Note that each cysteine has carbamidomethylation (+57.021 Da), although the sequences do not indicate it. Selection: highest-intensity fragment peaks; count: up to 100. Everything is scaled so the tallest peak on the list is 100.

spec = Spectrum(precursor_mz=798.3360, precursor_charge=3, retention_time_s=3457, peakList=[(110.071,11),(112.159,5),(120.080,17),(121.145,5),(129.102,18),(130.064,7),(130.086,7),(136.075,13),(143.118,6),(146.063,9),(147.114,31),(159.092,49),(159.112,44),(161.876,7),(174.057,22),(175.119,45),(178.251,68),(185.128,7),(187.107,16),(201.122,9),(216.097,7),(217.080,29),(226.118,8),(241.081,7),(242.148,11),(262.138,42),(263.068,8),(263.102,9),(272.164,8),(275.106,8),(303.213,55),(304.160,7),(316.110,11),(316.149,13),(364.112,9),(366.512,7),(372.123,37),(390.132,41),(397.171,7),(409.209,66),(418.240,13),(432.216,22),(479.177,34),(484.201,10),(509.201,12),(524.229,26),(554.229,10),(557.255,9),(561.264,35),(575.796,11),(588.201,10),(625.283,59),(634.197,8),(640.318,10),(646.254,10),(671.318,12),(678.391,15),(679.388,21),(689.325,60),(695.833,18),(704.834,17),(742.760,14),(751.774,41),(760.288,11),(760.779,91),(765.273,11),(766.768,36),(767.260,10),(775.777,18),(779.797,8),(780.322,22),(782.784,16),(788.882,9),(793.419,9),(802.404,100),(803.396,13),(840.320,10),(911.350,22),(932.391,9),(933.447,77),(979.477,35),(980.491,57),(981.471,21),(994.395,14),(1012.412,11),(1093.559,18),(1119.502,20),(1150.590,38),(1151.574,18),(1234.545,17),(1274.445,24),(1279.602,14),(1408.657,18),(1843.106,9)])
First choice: MGEVHDGNATM[Oxidation]DWMIQEQER (99%)
Formula: C97H149N29O36S3
Precursor mass error: -0.9 ppm
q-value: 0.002
From protein: Elongation factor G (fusA, Q2RFP4)
Neutral mass: 2391.986 Da
Order not shown by the fragments: M1-H5, D6-N8, D12-W13
Identified fragments: y1 = 175.119 | y2 = 304.160 | y3 = 432.216 | y4 = 561.264 | y5 = 689.325 | y6 = 802.404 | y7 = 933.447 | y9 = 1234.545 | b5 = 554.229 | b8 = 840.320 | b9 = 911.350 | b10 = 1012.412 | y5-H2O = 671.318 | b10-H2O = 994.395 | imm. H = 110.071 | imm. W = 159.092

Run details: In terms of species, the sample is from Moorella thermoacetica ATCC 39073. Recorded for this sample: strain: ATCC 39073. The proteins underwent trypsin digestion. Run on Orbitrap Fusion Lumos, fragmented with HCD.